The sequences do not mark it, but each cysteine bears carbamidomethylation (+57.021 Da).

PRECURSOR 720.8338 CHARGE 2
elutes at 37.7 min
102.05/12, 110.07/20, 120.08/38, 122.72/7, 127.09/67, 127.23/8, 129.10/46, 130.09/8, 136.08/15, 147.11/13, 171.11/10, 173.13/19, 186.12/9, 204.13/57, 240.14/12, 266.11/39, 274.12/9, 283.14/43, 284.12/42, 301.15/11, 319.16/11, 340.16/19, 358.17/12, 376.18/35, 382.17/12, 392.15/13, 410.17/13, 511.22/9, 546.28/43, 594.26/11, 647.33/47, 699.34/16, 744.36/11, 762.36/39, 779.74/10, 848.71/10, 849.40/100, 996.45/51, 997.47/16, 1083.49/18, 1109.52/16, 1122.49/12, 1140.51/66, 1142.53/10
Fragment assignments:
m/z 102.05: immonium E
m/z 120.08: immonium F
m/z 129.10: y1-H2O
m/z 130.09: y1-NH3
m/z 147.11: y1
m/z 171.11: int. GL
m/z 186.12: y2-H2O
m/z 204.13: y2
m/z 283.14: b2-H2O
m/z 284.12: b2-NH3
m/z 301.15: b2
m/z 319.16: y3
m/z 340.16: b3-H2O
m/z 358.17: b3
m/z 376.18: y4
m/z 546.28: y6
m/z 647.33: y7
m/z 744.36: y8-H2O
m/z 762.36: y8
m/z 849.40: y9
m/z 996.45: y10
m/z 1083.49: y11
m/z 1122.49: b11
m/z 1140.51: y12
Match: [+43.0058]-EKGSFSDTGLGDGK 99%
Monoisotopic mass: 1439.6529 Da
Precursor mass error: +0.1 ppm
Protein's organism: Homo sapiens
Precursor neutral mass: 1439.653 Da

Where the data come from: Source species: Homo sapiens. Conditions of this sample: strain: LoVo. Proteins were digested with trypsin. For these spectra the fragmentation method was HCD.